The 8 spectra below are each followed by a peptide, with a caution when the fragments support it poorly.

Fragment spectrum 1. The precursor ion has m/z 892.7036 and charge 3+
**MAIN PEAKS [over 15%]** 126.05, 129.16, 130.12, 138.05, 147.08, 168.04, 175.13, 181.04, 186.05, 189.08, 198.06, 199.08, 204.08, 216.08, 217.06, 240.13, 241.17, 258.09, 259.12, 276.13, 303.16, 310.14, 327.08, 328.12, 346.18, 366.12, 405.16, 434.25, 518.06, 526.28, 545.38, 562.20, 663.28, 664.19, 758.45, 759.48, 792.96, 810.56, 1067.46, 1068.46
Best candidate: not identified

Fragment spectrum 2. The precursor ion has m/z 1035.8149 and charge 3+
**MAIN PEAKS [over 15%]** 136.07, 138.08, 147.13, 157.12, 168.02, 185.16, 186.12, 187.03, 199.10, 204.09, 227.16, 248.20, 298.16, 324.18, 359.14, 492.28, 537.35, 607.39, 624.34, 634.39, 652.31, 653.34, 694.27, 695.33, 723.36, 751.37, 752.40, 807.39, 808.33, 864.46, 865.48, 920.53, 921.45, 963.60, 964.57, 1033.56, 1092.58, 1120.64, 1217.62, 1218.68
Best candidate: ALQDSHVIVEGGSGEGQGS[Phospho]PSLLLSDDETK
ID confidence: high
Could also be: ALQDSHVIVEGGS[Phospho]GEGQGSPSLLLSDDETK, very low
Monoisotopic mass: 3104.4187 Da | Precursor mass error: +1.3 ppm | Species: Mus musculus
Annotation (best match): {"147.13": "y1", "157.12": "a2", "185.16": "b2", "248.20": "y2", "359.14": "y3-H2O", "492.28": "y4", "607.39": "y5", "634.39": "b6-H2O", "652.31": "b6", "653.34": "b6 iso1", "694.27": "y6", "695.33": "y6 iso1", "751.37": "b7", "752.40": "b7 iso1", "807.39": "y7", "808.33": "y7 iso1", "864.46": "b8", "865.48": "b8 iso1", "920.53": "y8", "921.45": "y8 iso1", "963.60": "b9", "964.57": "b9 iso1", "1033.56": "y9", "1092.58": "b10", "1120.64": "y10", "1217.62": "y11", "1218.68": "y11 iso1"}

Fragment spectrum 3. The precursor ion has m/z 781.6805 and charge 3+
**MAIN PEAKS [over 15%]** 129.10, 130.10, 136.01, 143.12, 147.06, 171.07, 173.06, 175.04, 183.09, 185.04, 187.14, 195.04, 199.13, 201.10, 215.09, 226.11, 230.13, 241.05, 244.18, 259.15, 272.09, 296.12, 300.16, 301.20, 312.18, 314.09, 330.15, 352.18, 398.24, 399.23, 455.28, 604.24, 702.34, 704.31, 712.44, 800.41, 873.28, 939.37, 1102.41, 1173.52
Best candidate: AVEAEEELTVAYGYDHS[Phospho]PPGK picked at isotope +1
ID confidence: very high
Monoisotopic mass: 2341.0151 Da | Species: Mus musculus
Annotation: {"129.10": "y1-H2O", "136.01": "immonium Y", "143.12": "a2", "147.06": "y1", "171.07": "b2", "187.14": "y2-NH3", "272.09": "a3", "300.16": "b3", "301.20": "y3", "398.24": "y4", "604.24": "y6-H3PO4", "702.34": "y6", "939.37": "y9-H3PO4", "1102.41": "y10-H3PO4", "1173.52": "y11-H3PO4"}

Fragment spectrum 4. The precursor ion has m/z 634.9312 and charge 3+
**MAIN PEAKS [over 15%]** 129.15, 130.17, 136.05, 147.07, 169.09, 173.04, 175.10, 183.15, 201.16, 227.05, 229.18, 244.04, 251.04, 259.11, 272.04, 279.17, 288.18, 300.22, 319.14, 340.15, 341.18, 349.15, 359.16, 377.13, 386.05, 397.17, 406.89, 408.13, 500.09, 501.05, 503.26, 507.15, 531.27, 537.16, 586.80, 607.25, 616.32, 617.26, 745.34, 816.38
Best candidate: no reliable match

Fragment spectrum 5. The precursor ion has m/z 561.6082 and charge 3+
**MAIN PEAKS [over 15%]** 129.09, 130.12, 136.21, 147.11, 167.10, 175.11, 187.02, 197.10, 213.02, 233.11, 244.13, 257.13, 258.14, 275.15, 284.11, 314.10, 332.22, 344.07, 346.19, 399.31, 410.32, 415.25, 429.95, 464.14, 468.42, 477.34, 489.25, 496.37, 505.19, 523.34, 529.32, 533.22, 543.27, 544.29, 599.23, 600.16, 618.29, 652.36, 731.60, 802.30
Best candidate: AS[Phospho]PATIEMAIETLQK
ID confidence: moderate
Could also be: ASPAT[Phospho]IEMAIETLQK, very low
Species: Mus musculus
Annotation (best match): {"129.09": "y1-H2O", "147.11": "y1", "257.13": "y2-H2O", "275.15": "y2", "489.25": "y4", "529.32": "p-H3PO4 3+", "533.22": "b10 2+", "599.23": "b12-H3PO4 2+", "618.29": "y5"}

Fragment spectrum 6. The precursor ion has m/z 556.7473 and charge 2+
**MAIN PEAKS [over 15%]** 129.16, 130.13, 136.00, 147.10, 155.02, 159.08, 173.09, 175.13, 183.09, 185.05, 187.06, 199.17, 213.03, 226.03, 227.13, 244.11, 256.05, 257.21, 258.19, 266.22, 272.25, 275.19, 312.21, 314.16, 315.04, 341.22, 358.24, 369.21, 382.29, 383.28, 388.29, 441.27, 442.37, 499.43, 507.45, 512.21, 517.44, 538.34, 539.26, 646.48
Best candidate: DAS[Phospho]LEELQK
ID confidence: very high
Monoisotopic mass: 1111.4798 Da | Precursor mass error: +0.2 ppm | Species: Mus musculus
Annotation: {"129.16": "y1-H2O", "147.10": "y1", "159.08": "a2", "187.06": "b2", "256.05": "b3-H3PO4", "275.19": "y2", "369.21": "b4-H3PO4", "388.29": "y3", "499.43": "y8 2+", "517.44": "y4", "646.48": "y5"}

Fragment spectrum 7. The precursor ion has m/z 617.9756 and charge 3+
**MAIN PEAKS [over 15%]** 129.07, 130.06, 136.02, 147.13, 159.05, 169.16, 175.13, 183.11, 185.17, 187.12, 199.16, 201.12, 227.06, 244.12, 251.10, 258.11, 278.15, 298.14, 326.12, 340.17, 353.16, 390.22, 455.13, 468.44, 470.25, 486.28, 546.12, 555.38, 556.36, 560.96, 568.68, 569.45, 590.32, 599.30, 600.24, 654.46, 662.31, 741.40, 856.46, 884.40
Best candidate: no confident match

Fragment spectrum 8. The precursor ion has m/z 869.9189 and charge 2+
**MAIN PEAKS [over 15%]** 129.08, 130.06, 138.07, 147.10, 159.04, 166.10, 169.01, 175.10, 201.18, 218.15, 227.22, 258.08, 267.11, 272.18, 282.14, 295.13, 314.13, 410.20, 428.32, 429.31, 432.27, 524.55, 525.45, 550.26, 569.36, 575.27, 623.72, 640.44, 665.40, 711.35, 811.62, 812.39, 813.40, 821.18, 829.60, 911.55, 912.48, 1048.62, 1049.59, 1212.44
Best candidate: [Gln->pyro-Glu]-QSLT[Phospho]PTHVTAAHAVSR
ID confidence: high
Could also be: [Gln->pyro-Glu]-QS[Phospho]LTPTHVTAAHAVSR, very low
Monoisotopic mass: 1737.8199 Da | Precursor mass error: +1.9 ppm | Species: Mus musculus
Annotation (best match): {"175.10": "y1", "295.13": "b3-NH3", "432.27": "y4", "550.26": "b10 2+", "569.36": "y5", "575.27": "y11 2+", "640.44": "y6", "665.40": "y13-H3PO4 2+", "711.35": "y7", "812.39": "y8", "813.40": "y8 iso1", "821.18": "p-H3PO4 2+", "911.55": "y9", "912.48": "y9 iso1", "1048.62": "y10", "1049.59": "y10 iso1"}

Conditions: Material from Mus musculus was analysed. Recorded on Orbitrap Fusion Lumos. Expect fragment mass errors of up to 0.5 m/z.